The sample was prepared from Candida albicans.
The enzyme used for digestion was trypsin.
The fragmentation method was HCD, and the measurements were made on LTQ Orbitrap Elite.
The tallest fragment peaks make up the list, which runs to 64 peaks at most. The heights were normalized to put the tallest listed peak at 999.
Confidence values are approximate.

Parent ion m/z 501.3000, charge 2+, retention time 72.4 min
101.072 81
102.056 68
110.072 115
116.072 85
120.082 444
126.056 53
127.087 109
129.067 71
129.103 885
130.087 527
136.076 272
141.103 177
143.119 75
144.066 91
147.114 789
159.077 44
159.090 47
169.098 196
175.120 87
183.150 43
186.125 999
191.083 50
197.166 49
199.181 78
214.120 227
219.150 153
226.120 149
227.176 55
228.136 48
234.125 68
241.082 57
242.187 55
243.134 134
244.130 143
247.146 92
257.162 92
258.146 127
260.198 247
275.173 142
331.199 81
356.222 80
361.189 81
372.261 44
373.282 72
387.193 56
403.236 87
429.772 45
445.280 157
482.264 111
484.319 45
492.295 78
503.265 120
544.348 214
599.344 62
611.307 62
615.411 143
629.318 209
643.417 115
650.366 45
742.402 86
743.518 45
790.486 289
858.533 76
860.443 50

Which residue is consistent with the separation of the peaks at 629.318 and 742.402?
gap=113.084; residue=leucine or isoleucine (L/I); residue mass=113.084

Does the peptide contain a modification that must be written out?
Yes, record acetylation on the N-terminus.

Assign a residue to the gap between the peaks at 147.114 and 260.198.
The two peaks differ by 113.084; this matches leucine or isoleucine (L/I), residue mass 113.084.

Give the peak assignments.
mz,ion
129.10,y1-H2O
147.11,y1
130.09,y1-NH3
260.20,y2
629.32,b5
615.41,y5
482.26,b4-H2O
144.07,b1
742.40,b6
116.07,a1
356.22,internal IEI
492.30,precursor-H2O 2+
858.53,y7
373.28,y3
102.06,immonium E
611.31,b5-H2O
241.08,b2-H2O
387.19,b3
242.19,y2-H2O
484.32,y4-H2O
429.77,y7 2+
372.26,y6 2+

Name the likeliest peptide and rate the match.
{"[Acetyl]-TDKIEILK": "firm"}